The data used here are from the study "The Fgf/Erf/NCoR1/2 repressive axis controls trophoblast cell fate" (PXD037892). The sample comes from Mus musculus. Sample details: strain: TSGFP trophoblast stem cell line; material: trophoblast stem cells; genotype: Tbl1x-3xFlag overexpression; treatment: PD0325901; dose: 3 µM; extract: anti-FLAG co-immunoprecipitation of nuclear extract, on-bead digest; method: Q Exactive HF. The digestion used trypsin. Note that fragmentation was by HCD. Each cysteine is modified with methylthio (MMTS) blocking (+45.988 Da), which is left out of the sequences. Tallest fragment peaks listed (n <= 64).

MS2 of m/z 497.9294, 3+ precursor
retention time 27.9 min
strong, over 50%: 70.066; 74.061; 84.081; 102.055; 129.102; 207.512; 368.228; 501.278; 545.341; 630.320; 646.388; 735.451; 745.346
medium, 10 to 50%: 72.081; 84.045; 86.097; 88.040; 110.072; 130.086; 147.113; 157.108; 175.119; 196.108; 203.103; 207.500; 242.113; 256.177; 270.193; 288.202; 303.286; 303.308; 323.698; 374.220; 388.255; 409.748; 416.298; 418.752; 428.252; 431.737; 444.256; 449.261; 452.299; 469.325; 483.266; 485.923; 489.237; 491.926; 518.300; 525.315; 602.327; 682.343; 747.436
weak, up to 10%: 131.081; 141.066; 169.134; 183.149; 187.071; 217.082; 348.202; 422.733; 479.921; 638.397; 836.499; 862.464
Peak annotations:
ion	m/z
y1+	147.113
y1++	74.061
y3+	416.298
y4+	545.341
y5+	646.388
y5++	323.698
y6+	747.436
y6++	374.220
y7+	862.464
y7++	431.737
b2+	270.193
b4+	444.256
b5+	501.278
b6+	630.320
b7+	745.346
y1-H2O+	129.102
y1-NH3+	130.086
y7-H2O++	422.733
b5-H2O+	483.266
a6+	602.327
prec-H2O+++	491.926
int. GE	187.071
int. TT	203.103
int. DT	217.082
imm(E-H2O)	84.045
imm(K-NH3)	84.081
imm(L/I)	86.097
imm(D)	88.040
imm(E)	102.055
Best hit: RLSSGEDTTELRK
Match probability: 99%
Molecular formula: C60H106N20O24
Monoisotopic mass: 1490.7689 Da
Precursor error: -1.7 ppm
Matched intensity: 57%
Bonds covered: 9 of 12
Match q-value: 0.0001
Organism: Mus musculus
Observed mass: 1490.766 Da
Order not fixed by the main ion series: R1-L2, L11-R12